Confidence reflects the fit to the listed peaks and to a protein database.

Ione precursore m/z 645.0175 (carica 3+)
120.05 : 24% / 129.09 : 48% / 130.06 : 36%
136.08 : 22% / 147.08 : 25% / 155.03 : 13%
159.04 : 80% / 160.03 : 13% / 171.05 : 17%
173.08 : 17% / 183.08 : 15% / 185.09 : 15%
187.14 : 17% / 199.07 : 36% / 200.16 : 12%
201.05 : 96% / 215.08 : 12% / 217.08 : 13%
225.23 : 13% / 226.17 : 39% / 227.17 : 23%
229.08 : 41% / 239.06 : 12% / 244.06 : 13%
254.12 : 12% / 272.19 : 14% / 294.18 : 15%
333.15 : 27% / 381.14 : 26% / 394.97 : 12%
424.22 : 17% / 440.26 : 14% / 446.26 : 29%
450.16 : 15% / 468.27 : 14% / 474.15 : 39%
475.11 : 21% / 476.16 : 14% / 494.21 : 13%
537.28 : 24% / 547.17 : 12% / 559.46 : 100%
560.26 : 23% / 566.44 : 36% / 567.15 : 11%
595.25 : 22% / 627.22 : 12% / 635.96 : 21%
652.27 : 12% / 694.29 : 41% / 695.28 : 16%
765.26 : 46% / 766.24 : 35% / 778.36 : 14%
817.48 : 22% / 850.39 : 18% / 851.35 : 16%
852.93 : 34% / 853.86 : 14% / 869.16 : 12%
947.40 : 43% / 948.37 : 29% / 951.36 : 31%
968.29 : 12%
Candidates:
* DLASLYHSVPGVVTLSFK, 0.99
PTMs: none | Elemental formula: C90H141N21O26 | Error: -2.6 ppm | Intensity explained: 38% | Backbone bonds with an ion: 11 of 17 | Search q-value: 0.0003 | Protein match: DREF transcription factor (Dref, O96083) | Location: 660-677 | Species: Drosophila melanogaster | Observed mass: 1932.031 Da | Residues the ladder does not order: D1-L2, S4-Y6, H7-V9, G11-V12
Ion assignments: {"120.05": "immonium F", "129.09": "y_1-18", "136.08": "immonium Y", "147.08": "y_1", "201.05": "a_2", "229.08": "b_2", "272.19": "a_3", "294.18": "y_2", "381.14": "y_3", "474.15": "y_9^2+", "494.21": "y_4", "595.25": "y_5", "635.96": "y_12^2+", "694.29": "y_6", "695.28": "y_6 13C", "817.48": "y_15^2+", "850.39": "y_8", "852.93": "y_16^2+", "947.40": "y_9", "948.37": "y_9 13C"}

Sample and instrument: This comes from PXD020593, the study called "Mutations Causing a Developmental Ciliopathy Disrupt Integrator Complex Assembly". Species listed for the study: Drosophila melanogaster and Homo sapiens. Experimental condition: strain: S2. Proteins were digested with trypsin. The measurements were made on Orbitrap Fusion. The fragment scans are low resolution (about ±0.5 m/z).